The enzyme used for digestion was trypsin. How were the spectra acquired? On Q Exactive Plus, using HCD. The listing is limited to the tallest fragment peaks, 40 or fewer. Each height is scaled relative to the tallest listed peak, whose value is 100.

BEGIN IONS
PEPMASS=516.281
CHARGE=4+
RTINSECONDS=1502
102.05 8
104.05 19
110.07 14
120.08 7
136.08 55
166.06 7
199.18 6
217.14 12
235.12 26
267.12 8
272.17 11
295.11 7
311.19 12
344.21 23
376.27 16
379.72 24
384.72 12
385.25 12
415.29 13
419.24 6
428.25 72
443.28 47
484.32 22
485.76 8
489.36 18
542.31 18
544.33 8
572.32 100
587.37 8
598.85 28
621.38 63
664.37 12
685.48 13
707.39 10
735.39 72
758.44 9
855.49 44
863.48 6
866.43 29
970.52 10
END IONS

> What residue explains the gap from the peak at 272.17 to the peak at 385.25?
The spacing of 113.08 matches leucine or isoleucine (L/I), whose residue mass is 113.08.

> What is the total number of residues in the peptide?
It contains 15 residues.

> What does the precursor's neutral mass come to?
Computed: 2061.095 Da. Method: (m/z − 1.00728) × 4.

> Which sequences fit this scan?
[+229.1629]-NVEYMLLDPHHVLPR (confidence 0.99)

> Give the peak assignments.
272.17	y2
385.25	y3
484.32	y4
621.38	y5
311.19	y5^2
758.44	y6
379.72	y6^2
855.49	y7
428.25	y7^2
970.52	y8
485.76	y8^2
542.31	y9^2
598.85	y10^2
664.37	y11^2
344.21	b1
443.28	b2
572.32	b3
735.39	b4
866.43	b5
415.29	a2
544.33	a3
707.39	a4
235.12	int(PH)
267.12	int(YM-28)
295.11	int(YM)
102.05	imm E
104.05	imm M
110.07	imm H
136.08	imm Y

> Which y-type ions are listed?
y2, y3, y4, y5, y6, y7, y8, y9, y10 and y11.

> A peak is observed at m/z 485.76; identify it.
The ion y8^2 gives the peak at m/z 485.76; it corresponds to the last 8 residues (DPHHVLPR), charge 2+.

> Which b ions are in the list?
b1, b2, b3, b4 and b5.

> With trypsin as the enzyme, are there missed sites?
The peptide contains none.